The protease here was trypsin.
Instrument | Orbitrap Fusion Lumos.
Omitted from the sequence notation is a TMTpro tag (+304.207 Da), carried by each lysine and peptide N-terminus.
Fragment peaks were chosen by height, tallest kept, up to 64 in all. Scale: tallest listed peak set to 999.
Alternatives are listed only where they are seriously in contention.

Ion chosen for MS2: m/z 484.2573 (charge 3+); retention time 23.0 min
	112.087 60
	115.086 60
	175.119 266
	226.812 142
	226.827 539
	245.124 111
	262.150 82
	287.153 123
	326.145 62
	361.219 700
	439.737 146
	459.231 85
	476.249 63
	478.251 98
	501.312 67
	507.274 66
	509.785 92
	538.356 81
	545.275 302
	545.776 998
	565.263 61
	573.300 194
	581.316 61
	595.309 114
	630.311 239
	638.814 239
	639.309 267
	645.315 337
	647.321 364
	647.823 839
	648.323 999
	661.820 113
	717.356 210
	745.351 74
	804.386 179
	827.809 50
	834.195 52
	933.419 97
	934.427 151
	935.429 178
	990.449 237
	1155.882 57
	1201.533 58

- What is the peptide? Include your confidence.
  RGESSGPDVSR
Chance of being right: 99%

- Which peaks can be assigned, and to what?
  112.087 is imm. R-NH3 | 175.119 is y1 | 245.124 is y2-NH3 | 262.150 is y2 | 287.153 is y5++ | 361.219 is y3 | 439.737 is b6++ | 476.249 is y4 | 478.251 is p-H2O+++ | 501.312 is b2-NH3 | 545.776 is b8++ | 573.300 is y5 | 595.309 is b9++ | 717.356 is y7 | 804.386 is y8 | 933.419 is y9 | 990.449 is y10